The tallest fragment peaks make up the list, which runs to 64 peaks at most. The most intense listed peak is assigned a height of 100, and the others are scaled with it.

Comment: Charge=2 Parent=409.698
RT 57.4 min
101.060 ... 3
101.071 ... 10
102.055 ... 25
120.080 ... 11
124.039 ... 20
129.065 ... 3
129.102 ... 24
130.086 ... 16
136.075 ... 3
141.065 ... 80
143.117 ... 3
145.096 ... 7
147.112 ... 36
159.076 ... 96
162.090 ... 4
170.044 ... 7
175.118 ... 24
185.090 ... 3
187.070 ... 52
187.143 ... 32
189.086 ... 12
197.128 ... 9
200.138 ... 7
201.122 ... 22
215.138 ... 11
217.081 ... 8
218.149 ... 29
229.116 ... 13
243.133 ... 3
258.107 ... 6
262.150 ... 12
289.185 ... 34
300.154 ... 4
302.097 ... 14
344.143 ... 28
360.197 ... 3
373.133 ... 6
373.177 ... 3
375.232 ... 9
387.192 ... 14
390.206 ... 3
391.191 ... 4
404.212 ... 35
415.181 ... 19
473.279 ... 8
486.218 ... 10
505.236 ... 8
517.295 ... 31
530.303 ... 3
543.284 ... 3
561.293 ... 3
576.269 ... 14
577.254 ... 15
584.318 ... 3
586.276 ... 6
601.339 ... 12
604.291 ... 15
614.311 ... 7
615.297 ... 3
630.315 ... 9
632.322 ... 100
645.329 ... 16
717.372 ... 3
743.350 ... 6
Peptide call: GEDLDAAK
Match confidence: very high
Modifications: none | Chemical formula: C33H55N9O15 | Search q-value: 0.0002 | Organism: Vibrio cholerae | Stretches of unproven order: G1-E2
Marked peaks:
- 147.112: y_1
- 218.149: y_2
- 289.185: y_3
- 404.212: y_4
- 517.295: y_5
- 632.322: y_6
- 187.070: b_2
- 302.097: b_3
- 415.181: b_4
- 129.102: y_1-H2O
- 130.086: y_1-NH3
- 200.138: y_2-H2O
- 201.122: y_2-NH3
- 614.311: y_6-H2O
- 615.297: y_6-NH3
- 743.350: y_7-H2O
- 159.076: a_2
- 229.116: int. DL
- 258.107: int. DAA
- 300.154: int. LDA
- 344.143: int. DLD
- 102.055: Imm-E

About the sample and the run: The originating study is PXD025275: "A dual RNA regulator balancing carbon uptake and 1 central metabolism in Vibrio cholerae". The sample originates from Vibrio cholerae O1 biovar El Tor str. N16961. Conditions of this sample: material: cell lysate immunoprecipitate; genotype: wild type with SPA-tagged vcdP over-expression plasmid; treatment: anti-FLAG pull-down; medium: LB; time: mid-log phase. The proteins underwent trypsin digestion. MS instrument: Q Exactive Plus | fragmentation: HCD.